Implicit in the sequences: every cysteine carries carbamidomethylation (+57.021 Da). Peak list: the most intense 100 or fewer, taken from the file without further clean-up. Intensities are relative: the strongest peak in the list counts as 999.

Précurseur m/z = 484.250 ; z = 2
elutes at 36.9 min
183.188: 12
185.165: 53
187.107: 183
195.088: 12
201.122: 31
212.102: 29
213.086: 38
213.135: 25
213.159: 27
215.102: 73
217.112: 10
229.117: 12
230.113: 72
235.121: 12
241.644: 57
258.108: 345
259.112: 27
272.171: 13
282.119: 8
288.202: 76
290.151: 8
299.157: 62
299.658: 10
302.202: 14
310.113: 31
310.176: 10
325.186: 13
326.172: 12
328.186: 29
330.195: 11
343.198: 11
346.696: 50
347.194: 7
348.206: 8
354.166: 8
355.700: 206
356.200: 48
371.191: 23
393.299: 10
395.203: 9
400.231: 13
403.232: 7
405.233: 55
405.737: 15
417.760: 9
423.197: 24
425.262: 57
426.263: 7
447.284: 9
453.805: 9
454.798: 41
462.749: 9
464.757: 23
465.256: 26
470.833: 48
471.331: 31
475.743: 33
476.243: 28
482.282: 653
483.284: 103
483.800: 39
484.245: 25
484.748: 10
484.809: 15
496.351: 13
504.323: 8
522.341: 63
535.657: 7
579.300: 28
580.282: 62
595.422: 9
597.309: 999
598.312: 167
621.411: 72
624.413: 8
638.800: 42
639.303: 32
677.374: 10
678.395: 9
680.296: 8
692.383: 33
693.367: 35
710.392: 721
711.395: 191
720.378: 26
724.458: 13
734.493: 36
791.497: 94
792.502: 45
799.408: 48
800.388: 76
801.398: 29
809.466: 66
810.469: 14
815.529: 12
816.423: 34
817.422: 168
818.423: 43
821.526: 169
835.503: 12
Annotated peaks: 288.20 y2, 425.26 y3, 482.28 y4, 241.64 y4++, 597.31 y5, 299.16 y5++, 710.39 y6, 355.70 y6++, 809.47 y7, 405.23 y7++, 258.11 b2, 371.19 b3, 680.30 b6, 465.26 y4-NH3, 579.30 y5-H2O, 580.28 y5-NH3, 290.15 y5-H2O++, 692.38 y6-H2O, 693.37 y6-NH3, 346.70 y6-H2O++, 230.11 a2, 343.20 a3, 185.17 int VL-CO, 195.09 int GH, 201.12 int LD-CO, 213.16 int VL, 229.12 int LD, 310.11 int DGH, 328.19 int VLD, 423.20 int LDGH, 259.11 b2 13C, 299.66 y5++ 13C, 356.20 y6++ 13C, 405.74 y7++ 13C, 426.26 y3 13C, 483.28 y4 13C, 598.31 y5 13C, 711.40 y6 13C, 810.47 y7 13C
Peptide call: [Carbamyl]-DVLDGHLR (very high)
Modifications: carbamylation on the N-terminus | Theoretical neutral mass: 966.4883 Da | Cleavages seen: 6 of 7 | Protein match: Desmoplakin (DSP, P15924) | Location: 1638-1645 | Precursor neutral mass: 966.485 Da | Residues whose order the peaks leave open: L7-R8

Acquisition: Material from Homo sapiens was analysed. Experimental condition: strain: BT-474; material: cultured breast cancer cells; extract: full proteome, hydrophilic strong anion exchange fractionation; fraction: 10. The digesting enzyme was trypsin. The fragmentation method was HCD.